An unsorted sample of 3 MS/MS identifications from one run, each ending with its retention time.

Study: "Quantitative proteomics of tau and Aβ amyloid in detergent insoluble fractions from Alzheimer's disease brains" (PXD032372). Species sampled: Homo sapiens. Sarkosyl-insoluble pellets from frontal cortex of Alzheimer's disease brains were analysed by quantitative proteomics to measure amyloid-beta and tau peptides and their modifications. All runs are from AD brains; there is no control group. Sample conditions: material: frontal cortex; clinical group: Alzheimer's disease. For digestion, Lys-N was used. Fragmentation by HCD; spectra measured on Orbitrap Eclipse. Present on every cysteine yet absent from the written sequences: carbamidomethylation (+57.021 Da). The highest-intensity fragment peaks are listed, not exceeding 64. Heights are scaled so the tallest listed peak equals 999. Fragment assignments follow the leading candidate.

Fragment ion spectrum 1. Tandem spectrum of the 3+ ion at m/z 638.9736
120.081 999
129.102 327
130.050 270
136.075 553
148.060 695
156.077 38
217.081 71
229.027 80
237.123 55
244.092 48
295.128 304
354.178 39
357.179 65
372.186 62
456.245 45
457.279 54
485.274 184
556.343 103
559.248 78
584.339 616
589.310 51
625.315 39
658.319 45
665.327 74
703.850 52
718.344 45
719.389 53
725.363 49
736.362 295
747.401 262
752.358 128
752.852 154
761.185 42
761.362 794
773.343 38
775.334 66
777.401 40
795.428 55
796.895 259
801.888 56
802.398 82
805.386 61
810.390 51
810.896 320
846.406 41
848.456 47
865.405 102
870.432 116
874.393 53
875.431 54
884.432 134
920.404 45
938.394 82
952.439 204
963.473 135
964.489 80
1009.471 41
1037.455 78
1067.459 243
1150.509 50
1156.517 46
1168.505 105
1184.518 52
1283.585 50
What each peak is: 148.060: y1 +E, 295.128: y2 +F, 665.327: y5 +RDV, 736.362: y6 +A, 865.405: y7 +E, 952.439: y8 +S, 1067.459: y9 +D, 1168.505: y10 +T, 372.186: b4, 485.274: b5 +L, 584.339: b6 +V, 747.401: b7 +Y, 848.456: b8 +T, 963.473: b9 +D, 703.850: b13(2+), 761.362: b14(2+) +D, 810.896: b15(2+) +V, 884.432: b16(2+) +F, 130.050: y1-H2O, 718.344: y6-H2O, 1150.509: y10-H2O, 354.178: b4-H2O, 752.358: b14-H2O(2+), 752.852: b14-NH3(2+), 801.888: b15-H2O(2+), 875.431: b16-H2O(2+), 457.279: a5, 556.343: a6, 217.081: internal-TD, 244.092: internal-GGE, 357.179: internal-GGEL, 120.081: immonium F, 136.075: immonium Y
First choice: KGGELVYTDSEARDVFE
Certainty: 0.99
RT (min): 63.3

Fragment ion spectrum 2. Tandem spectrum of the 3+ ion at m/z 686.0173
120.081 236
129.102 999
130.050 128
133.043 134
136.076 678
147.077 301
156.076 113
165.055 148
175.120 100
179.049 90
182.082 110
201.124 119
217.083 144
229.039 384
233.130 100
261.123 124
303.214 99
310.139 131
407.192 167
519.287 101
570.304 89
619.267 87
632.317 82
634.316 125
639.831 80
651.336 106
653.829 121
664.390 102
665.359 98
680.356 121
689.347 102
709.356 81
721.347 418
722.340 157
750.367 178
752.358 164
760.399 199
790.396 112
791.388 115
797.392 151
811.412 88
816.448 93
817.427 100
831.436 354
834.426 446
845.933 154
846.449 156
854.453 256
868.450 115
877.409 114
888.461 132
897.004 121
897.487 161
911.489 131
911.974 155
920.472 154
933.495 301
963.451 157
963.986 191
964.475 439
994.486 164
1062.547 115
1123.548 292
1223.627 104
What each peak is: 175.120: y1 +R, 303.214: y2 +K, 519.287: y4 +SE, 634.316: y5 +D, 721.347: y6 +S, 834.426: y7 +L, 933.495: y8 +V, 1062.547: y9 +E, 964.475: y17(2+), 760.399: b7, 831.436: b8 +A, 994.486: b9 +Y, 1123.548: b10 +E, 877.409: b16(2+), 639.831: y11-H2O(2+), 120.081: immonium F, 136.076: immonium Y
First choice: KFQDLGAAYEVLSDSEKR
Certainty: 0.99
RT (min): 69.9

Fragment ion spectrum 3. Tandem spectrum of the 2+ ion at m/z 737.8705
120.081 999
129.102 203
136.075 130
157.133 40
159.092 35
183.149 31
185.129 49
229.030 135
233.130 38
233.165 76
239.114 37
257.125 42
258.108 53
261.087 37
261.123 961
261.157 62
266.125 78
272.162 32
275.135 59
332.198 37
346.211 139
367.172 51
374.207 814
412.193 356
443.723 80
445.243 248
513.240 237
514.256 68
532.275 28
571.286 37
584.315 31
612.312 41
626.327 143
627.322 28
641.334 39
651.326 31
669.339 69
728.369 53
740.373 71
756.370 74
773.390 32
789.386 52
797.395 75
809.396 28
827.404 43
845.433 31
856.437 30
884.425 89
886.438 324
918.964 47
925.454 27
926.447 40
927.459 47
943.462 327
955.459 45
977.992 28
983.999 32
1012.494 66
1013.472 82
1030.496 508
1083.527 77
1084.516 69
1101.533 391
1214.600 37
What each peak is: 275.135: y2 +QQ, 412.193: y3 +H, 513.240: y4 +T, 626.327: y5 +L, 789.386: y6 +Y, 886.438: y7 +P, 443.723: y7(2+), 943.462: y8 +G, 1030.496: y9 +S, 1101.533: y10 +A, 261.123: b2 +(ac)-AF, 374.207: b3 +L, 445.243: b4 +A, 532.275: b5 +S, 257.125: y2-H2O, 258.108: y2-NH3, 925.454: y8-H2O, 1013.472: y9-NH3, 1083.527: y10-H2O, 571.286: b6-H2O, 233.130: a2, 346.211: a3, 157.133: internal-LA-CO, 185.129: internal-LA, 233.165: internal-FL-CO, 239.114: internal-TH, 261.157: internal-FL, 266.125: internal-HQ, 272.162: internal-LAS, 332.198: internal-FLA, 367.172: internal-THQ, 612.312: internal-PYLTH, 740.373: internal-PYLTHQ, 120.081: immonium F, 136.075: immonium Y
First choice: (ac)-AFLASGPYLTHQQ
Certainty: 0.99
RT (min): 102.8